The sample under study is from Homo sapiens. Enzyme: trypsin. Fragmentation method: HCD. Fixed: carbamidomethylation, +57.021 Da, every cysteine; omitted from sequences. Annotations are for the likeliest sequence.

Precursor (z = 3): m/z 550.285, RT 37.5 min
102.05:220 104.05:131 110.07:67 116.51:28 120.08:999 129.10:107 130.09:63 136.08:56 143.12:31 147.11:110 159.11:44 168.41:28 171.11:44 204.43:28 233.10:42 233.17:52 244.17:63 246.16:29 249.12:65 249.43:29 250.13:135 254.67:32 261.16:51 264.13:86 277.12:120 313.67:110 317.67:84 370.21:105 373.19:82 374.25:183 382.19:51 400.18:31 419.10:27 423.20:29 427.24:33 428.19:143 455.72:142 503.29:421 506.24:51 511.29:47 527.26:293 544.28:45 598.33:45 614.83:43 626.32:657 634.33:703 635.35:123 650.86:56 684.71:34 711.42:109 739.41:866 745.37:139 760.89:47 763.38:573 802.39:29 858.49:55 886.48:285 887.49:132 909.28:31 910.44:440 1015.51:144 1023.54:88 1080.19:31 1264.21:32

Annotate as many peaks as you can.
  147.11 y1
  374.25 y3
  503.29 y4
  634.33 y5
  317.67 y5++
  763.38 y6
  382.19 y6++
  910.44 y7
  455.72 y7++
  1023.54 y8
  428.19 b3
  527.26 b4
  264.13 b4++
  626.32 b5
  313.67 b5++
  739.41 b6
  370.21 b6++
  886.48 b7
  1015.51 b8
  129.10 y1-H2O
  130.09 y1-NH3
  745.37 y6-H2O
  373.19 y6-H2O++
  598.33 a5
  711.42 a6
  544.28 precursor-H2O+++
  249.12 int. FE-CO
  261.16 int. LF
  277.12 int. FE
  102.05 immonium E
  104.05 immonium M
  120.08 immonium F

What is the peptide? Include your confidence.
(+42.01)-DNRVVLFEMEARK
Estimated confidence: 99%